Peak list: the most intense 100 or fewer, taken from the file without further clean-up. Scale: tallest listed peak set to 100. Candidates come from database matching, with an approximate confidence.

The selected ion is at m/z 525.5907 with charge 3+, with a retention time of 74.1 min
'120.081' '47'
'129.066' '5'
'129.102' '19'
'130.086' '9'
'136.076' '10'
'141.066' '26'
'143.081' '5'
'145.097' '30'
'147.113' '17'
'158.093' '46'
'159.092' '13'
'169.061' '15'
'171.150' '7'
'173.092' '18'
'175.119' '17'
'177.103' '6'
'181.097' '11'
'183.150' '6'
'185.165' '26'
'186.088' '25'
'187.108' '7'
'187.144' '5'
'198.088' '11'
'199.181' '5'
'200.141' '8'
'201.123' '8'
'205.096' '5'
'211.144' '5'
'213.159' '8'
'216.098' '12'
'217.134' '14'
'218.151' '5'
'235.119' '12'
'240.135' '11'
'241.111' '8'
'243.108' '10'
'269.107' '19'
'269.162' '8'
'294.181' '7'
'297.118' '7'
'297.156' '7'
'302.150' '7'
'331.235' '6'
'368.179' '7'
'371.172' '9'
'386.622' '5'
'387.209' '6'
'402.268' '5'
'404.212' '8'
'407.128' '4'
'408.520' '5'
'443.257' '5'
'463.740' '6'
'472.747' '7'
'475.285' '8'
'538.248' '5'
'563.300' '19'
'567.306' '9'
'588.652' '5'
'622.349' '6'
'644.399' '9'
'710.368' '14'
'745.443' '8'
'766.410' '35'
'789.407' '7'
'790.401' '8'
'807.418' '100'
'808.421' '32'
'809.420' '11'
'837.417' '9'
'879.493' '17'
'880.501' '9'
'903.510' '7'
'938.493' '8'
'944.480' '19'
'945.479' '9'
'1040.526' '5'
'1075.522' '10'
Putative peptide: NAGASVMHPFGSIMR (0.99)
Elemental formula: C67H107N21O19S2; Error: +0.6 ppm; Share of listed intensity explained: 46%; Residues the ladder does not order: N1-A2, A4-V6, G11-M14
Labelled peaks: imm. F (120.081); a2 (158.093); b2-NH3 (169.061); y1 (175.119); b2 (186.088); int GAS-H2O (198.088); int GAS (216.098); b3 (243.108); b4-NH3 (297.118); int PFG (302.150); int VMH (368.179); y7^2 (404.212); y8-H2O^2 (463.740); y8^2 (472.747); y5 (563.300); y6 (710.368); y7-H2O (789.407); y7-NH3 (790.401); y7 (807.418); y7 13C (808.421); y7 13C2 (809.420); y8 (944.480); y8 13C (945.479); y9 (1075.522)

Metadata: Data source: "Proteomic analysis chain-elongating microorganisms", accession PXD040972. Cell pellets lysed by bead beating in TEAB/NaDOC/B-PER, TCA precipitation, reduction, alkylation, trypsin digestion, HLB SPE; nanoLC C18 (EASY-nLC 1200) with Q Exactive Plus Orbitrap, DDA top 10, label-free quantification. Sample conditions: organism: Clostridium kluyveri-dominated enrichment culture; material: cell pellet; medium: mineral medium. Digested with trypsin. These are HCD spectra.